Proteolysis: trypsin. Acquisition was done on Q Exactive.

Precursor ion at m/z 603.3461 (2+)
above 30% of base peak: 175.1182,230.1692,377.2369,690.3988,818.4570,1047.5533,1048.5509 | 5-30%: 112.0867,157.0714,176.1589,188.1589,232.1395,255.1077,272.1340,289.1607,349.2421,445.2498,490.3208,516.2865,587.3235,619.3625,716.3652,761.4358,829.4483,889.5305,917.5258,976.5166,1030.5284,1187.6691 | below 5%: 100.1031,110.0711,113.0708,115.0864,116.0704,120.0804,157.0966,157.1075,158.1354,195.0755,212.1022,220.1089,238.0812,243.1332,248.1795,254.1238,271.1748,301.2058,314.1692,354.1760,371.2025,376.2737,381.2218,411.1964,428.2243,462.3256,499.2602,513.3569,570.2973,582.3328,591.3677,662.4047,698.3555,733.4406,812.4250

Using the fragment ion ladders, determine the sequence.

The neutral mass of the precursor (m/z 603.3461, 2+) is 1204.678 Da.

y-ion ladder, read starting at the C-terminus, from H2O plus a proton (19.018):
y1 175.1182: +156.1004 = R
y2 289.1607: +114.0425 = N
y ion 445.2498: +156.0891 = a gap consistent with R, or G + V
y ion 516.2865: +71.0367 = A
y ion 587.3235: +71.0370 = A
y ion 716.3652: +129.0417 = E
y ion 829.4483: +113.0831 = L/I
From the last y ion to the intact peptide (MH+): 376.24 = F with the terminal +229.16

Reading the b ions from the N-terminus, with a proton (1.007) as the start:
b1 377.2369: +376.2296 = F with the terminal +229.16
b2 490.3208: +113.0839 = L/I
b3 619.3625: +129.0417 = E
b4 690.3988: +71.0363 = A
b5 761.4358: +71.0370 = A
b6 818.4570: +57.0212 = G
b7 917.5258: +99.0688 = V
Whole peptide (MH+, less water) minus the last b ion: 270.15 = a gap consistent with N + R

Calculated mass 1204.677 Da; matched peptide [+229.1629]-FLEAAGVNR. Note that the steps do not separate L from I.

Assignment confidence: confident
Ion assignments:
* 230.17 = cleaved tag
* 818.46 = b6
* 175.12 = y1
* 690.40 = b4
* 377.24 = b1
* 587.32 = y6
* 619.36 = b3
* 829.45 = y8
* 272.13 = y2-NH3
* 761.44 = b5
* 349.24 = a1
* 490.32 = b2
* 716.37 = y7
* 112.09 = immonium R-NH3
* 917.53 = b7
* 516.29 = y5
* 889.53 = a7
* 289.16 = y2
* 445.25 = y4
* 591.37 = a3
* 462.33 = a2
* 428.22 = y4-NH3
* 157.10 = internal GV
* 570.30 = y6-NH3
* 662.40 = a4
* 733.44 = a5
* 120.08 = immonium F
* 499.26 = y5-NH3
* 157.11 = y1-H2O
* 314.17 = internal LEA
* 698.36 = y7-H2O
* 812.43 = y8-NH3
* 371.20 = y3-NH3
* 243.13 = internal LE